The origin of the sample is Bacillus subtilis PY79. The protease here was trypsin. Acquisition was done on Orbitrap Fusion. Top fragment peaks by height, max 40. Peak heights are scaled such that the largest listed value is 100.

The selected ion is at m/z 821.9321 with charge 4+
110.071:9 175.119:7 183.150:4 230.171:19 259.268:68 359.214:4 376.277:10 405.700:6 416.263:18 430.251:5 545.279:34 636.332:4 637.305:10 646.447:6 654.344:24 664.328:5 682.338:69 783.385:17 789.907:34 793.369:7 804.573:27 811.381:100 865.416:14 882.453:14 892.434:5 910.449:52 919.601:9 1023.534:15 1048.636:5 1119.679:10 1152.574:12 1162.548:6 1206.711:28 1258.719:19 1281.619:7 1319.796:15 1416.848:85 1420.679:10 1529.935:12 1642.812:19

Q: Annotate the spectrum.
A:
376.277,y1 +K[TMT6plex]
804.573,y3 +AK[TMT6plex]
919.601,y4 +D
1048.636,y5 +E
1119.679,y6 +A
1206.711,y7 +S
1319.796,y8 +L
1416.848,y9 +P
1529.935,y10 +L
430.251,b2 +[TMT6plex]-AE
545.279,b3 +N[Deamidated]
682.338,b4 +H
811.381,b5 +E
910.449,b6 +V
1023.534,b7 +I
1152.574,b8 +E
1281.619,b9 +E
664.328,b4-H2O
793.369,b5-H2O
892.434,b6-H2O
654.344,a4
783.385,a5
882.453,a6
110.071,immonium H
230.171,intact tag

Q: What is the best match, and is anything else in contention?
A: [TMT6plex]-AEN[Deamidated]HEVIEEGNSSELPLSAEDAK[TMT6plex]K[TMT6plex]
Estimated confidence: near certain

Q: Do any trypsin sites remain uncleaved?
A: 1 in total, after K23.

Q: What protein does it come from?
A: Spore coat protein I (cotI, O34656), residues 6 to 29.